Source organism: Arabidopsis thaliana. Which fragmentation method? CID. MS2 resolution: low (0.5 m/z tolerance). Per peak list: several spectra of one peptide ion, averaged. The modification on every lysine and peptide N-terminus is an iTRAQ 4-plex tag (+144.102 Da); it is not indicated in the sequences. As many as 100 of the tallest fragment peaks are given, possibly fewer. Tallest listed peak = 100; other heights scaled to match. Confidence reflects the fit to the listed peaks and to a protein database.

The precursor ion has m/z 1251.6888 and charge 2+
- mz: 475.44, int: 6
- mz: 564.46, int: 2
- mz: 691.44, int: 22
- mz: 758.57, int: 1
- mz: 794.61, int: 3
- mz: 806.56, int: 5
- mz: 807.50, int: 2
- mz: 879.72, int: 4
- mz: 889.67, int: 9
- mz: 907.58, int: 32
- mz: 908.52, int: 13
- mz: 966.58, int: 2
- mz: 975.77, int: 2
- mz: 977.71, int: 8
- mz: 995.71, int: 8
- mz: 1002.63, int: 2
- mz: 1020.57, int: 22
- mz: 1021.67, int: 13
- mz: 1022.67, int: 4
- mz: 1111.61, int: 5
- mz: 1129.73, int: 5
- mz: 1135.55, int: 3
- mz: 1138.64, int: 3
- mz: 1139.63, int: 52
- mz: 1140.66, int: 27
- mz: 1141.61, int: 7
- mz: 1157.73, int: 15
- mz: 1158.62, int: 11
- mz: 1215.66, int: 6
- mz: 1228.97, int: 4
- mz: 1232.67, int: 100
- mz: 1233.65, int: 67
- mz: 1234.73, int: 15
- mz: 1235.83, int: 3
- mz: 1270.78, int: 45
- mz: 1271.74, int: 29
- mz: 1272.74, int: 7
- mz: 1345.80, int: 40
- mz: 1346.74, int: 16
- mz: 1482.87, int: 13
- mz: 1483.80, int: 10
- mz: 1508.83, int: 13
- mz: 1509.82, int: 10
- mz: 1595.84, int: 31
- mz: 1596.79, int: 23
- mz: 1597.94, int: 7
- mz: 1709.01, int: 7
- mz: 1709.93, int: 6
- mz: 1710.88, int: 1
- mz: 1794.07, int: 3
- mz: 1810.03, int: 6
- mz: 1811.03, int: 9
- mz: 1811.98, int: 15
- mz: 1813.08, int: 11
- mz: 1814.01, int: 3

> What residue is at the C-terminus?
Lysine [K].

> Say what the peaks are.
475.44 y3, 691.44 y5, 806.56 y6, 1020.57 y8, 1135.55 y9, 1232.67 y10, 1345.80 y11, 1508.83 y12, 1595.84 y13, 1709.01 y14, 1810.03 y15, 564.46 b2, 794.61 b4, 1157.73 b7, 1270.78 b8, 1482.87 b10, 1811.98 b13, 1002.63 y8-H2O, 1215.66 y10-NH3, 889.67 b5-H2O, 977.71 b6-NH3, 1139.63 b7-H2O, 1794.07 b13-H2O, 879.72 a5, 966.58 a6, 1129.73 a7, 907.58 b5 or y7, 807.50 y6 M+1, 1021.67 y8 M+1, 1158.62 b7 M+1, 1233.65 y10 M+1, 1271.74 b8 M+1, 1346.74 y11 M+1, 1483.80 b10 M+1, 1509.82 y12 M+1, 1596.79 y13 M+1, 1709.93 y14 M+1, 1813.08 b13 M+1

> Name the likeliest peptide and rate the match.
  KFETLSYLPDLTDSELAK: 99%

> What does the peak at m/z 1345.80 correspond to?
m/z 1345.80 = y11; the last 11 residues (LPDLTDSELAK), charge 1+.

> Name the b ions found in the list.
b2, b4, b7, b8, b10 and b13.

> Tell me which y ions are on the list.
y3, y5, y6, y8, y9, y10, y11, y12, y13, y14 and y15.

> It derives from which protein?
Ribulose bisphosphate carboxylase small subunit 1A, chloroplastic (RBCS-1A, P10795), residues 66 to 83.